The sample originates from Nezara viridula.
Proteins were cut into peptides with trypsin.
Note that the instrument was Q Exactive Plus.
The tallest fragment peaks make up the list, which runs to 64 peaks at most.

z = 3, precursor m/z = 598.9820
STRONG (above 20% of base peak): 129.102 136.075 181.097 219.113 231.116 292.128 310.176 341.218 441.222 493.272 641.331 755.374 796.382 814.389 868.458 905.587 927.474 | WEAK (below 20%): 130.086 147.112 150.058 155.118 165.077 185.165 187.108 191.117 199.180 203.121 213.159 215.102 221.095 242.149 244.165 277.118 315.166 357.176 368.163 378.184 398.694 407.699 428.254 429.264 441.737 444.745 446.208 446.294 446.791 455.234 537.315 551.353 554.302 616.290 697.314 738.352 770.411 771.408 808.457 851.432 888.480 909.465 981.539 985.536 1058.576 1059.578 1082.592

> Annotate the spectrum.
147.11 y1; 310.18 y2; 554.30 y4; 641.33 y5; 755.37 y6; 868.46 y7; 981.54 y8; 1082.59 y9; 215.10 b2; 616.29 b6; 357.18 b7²⁺; 814.39 b8; 407.70 b8²⁺; 927.47 b9; 129.10 y1-H2O; 130.09 y1-NH3; 738.35 y6-NH3; 851.43 y7-NH3; 796.38 b8-H2O; 398.69 b8-H2O²⁺; 909.47 b9-H2O; 455.23 b9-H2O²⁺; 187.11 a2; 315.17 KEG internal; 341.22 LLN internal; 446.21 NSLM internal; 136.08 Y immonium

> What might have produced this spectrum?
VDKEGSPTLLNSLMYK
How sure: firm

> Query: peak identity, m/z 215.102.
The peak at m/z 215.102 belongs to b2, i.e. the first 2 residues (VD), charge 1+.